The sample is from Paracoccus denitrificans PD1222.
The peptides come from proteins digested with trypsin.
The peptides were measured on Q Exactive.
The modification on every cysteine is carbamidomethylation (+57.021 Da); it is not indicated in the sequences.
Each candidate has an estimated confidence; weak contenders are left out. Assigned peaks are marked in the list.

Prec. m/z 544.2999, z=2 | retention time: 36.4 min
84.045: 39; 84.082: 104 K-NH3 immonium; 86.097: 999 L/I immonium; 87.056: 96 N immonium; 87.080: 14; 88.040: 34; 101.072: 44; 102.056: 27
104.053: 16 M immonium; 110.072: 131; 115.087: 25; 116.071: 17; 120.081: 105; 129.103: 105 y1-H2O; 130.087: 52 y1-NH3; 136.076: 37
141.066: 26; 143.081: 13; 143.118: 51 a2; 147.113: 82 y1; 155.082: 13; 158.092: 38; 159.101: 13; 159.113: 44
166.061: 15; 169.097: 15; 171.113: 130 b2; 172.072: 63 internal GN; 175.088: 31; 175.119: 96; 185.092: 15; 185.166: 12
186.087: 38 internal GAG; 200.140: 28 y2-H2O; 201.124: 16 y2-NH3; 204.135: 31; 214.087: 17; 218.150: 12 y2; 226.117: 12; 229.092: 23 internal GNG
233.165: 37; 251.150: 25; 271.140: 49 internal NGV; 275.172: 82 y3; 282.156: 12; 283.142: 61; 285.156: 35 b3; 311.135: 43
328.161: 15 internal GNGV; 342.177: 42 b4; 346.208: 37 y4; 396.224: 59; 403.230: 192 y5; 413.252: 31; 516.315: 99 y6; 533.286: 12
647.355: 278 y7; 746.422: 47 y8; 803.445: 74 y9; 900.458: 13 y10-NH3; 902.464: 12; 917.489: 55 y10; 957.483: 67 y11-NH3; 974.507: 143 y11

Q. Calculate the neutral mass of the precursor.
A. It is 1086.585 Da, since (m/z − 1.00728) × 2 gives that value.

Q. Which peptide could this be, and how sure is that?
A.
1) IGNGVMIGAGAK, very strong